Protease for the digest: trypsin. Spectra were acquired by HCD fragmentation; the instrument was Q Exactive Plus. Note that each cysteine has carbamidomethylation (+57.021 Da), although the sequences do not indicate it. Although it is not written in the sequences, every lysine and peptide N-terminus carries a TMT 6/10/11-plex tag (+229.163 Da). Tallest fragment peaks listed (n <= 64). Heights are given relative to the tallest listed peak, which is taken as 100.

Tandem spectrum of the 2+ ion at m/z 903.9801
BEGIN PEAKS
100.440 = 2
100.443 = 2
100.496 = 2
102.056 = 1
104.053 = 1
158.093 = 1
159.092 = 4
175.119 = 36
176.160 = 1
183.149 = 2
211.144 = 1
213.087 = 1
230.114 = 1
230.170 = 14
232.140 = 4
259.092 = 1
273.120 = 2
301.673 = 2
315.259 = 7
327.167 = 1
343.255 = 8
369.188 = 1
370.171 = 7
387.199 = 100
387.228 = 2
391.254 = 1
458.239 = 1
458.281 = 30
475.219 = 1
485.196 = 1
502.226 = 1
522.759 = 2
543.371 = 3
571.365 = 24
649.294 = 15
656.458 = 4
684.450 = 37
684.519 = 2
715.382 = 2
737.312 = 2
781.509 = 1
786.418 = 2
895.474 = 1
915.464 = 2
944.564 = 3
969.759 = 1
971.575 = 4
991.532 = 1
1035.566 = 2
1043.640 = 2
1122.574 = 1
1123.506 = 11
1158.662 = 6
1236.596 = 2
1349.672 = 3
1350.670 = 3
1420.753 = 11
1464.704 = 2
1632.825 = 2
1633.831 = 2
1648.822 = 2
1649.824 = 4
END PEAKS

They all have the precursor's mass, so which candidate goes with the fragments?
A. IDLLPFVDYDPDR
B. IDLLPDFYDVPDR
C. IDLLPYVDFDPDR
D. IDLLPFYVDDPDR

C

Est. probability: 99%
Ions assigned:
y1 +R 175.119
y3 +PD 387.199
y4 +D 502.226
y5 +F 649.294
y9 1123.506
y10 +L 1236.596
y11 +L 1349.672
y12 +D 1464.704
b1 +I 343.255
b2 +D 458.281
b3 +L 571.365
b4 +L 684.450
b5 +P 781.509
b6 +Y 944.564
b7 +V 1043.640
b8 +D 1158.662
b10 +FD 1420.753
b12 +PD 1632.825
y1-NH3 158.093
y2-NH3 273.120
y3-H2O 369.188
y3-NH3 370.171
y4-NH3 485.196
a1 315.259
a3 543.371
a4 656.458
internal LP-CO 183.149
internal LP 211.144
internal DP 213.087
internal PYVD 475.219
internal PYVDFD 737.312
tag ion 230.170
y11 isotope 1350.670
b12 isotope 1633.831